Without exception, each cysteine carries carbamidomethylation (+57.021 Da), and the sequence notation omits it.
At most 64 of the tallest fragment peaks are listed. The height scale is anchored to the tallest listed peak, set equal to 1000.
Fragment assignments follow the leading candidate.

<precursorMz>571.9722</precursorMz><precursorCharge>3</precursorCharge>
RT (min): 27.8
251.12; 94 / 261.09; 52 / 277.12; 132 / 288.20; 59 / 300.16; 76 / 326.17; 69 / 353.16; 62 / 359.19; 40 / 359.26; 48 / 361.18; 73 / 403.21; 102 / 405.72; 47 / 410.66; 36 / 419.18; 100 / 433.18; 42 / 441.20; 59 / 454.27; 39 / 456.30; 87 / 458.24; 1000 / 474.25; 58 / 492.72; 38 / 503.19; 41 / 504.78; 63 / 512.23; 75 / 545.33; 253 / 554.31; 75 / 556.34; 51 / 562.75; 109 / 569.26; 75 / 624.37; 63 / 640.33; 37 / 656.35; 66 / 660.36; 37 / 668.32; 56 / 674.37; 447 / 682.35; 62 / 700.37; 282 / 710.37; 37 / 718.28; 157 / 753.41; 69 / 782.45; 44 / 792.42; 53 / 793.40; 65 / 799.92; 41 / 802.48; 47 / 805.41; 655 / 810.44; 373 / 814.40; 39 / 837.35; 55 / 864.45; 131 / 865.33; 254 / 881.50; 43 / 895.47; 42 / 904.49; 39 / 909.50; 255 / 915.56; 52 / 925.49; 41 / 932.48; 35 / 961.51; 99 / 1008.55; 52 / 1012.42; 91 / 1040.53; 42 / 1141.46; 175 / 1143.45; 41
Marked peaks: 359.26 (y_3 +LVK), 545.33 (y_5 +GE), 674.37 (y_6 +E), 805.41 (y_7 +M), 403.21 (y_7++), 904.49 (y_8 +V), 961.51 (y_9 +G), 793.40 (y_15++), 454.27 (b_4), 624.37 (b_6 +LG), 753.41 (b_7 +E), 810.44 (b_8 +G), 405.72 (b_8++), 909.50 (b_9 +V), 656.35 (y_6-H2O), 792.42 (b_8-H2O), 881.50 (a_9), 300.16 (int. LGE), 326.17 (int. LPD), 512.23 (int. PDLGE), 569.26 (int. PDLGEG)
Best match: KLPDLGEGVMEGELVK
Reliability: 99%
Mods: none
Molecular formula: C75H128N18O25S
Monoisotopic mass: 1712.9019 Da
Error: -4.1 ppm
Matched intensity: 42%
Organism: Myxococcus xanthus
Neutral mass: 1712.895 Da

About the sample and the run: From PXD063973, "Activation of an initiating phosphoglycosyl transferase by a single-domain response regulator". The sample was taken from Myxococcus xanthus DK 1622. Conditions of this sample: strain: DK1622 background; material: cells. The proteins underwent trypsin digestion. How were the spectra acquired? On Orbitrap Exploris 480, using HCD.